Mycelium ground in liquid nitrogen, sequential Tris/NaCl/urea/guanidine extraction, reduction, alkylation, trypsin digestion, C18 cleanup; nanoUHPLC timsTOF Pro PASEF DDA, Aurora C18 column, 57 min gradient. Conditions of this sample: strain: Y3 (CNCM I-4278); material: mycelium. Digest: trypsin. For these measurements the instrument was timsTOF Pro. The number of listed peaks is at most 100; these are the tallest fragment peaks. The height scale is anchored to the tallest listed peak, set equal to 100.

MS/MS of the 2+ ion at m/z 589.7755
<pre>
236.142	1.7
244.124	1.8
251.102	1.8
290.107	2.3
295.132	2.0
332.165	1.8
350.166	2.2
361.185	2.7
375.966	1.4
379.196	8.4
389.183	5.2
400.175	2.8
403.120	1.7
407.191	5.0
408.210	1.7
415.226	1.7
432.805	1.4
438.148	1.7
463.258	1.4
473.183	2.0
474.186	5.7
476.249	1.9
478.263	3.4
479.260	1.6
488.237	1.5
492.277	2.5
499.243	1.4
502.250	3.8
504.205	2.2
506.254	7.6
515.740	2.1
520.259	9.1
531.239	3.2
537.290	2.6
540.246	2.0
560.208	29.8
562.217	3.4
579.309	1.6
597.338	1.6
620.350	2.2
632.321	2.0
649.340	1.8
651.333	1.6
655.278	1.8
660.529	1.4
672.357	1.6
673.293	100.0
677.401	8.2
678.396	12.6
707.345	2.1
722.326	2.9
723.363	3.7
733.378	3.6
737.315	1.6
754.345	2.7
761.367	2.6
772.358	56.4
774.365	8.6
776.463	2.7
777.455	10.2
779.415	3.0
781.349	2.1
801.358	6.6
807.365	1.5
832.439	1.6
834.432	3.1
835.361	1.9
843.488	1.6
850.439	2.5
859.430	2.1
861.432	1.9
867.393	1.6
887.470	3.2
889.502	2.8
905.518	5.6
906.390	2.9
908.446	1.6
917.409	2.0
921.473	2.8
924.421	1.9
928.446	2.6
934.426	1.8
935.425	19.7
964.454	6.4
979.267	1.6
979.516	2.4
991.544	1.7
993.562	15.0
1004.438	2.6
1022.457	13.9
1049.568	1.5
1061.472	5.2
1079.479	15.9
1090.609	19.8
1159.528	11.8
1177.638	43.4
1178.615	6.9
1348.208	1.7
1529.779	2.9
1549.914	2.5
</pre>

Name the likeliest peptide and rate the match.
VGSYVLSDMAH [99%]

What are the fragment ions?
ion	m/z
int(SY)	251.102
a4	379.196
b4-H2O	389.183
b4	407.191
y4	473.183
a5	478.263
b5	506.254
y10-H2O++	531.239
y10++	540.246
y5	560.208
y6-H2O	655.278
y6	673.293
y7-H2O	754.345
y7	772.358
y8-H2O	917.409
b9-H2O	934.426
y8	935.425
y9-H2O	1004.438
y9	1022.457
y10-H2O	1061.472
y10	1079.479

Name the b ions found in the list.
b4 and b5.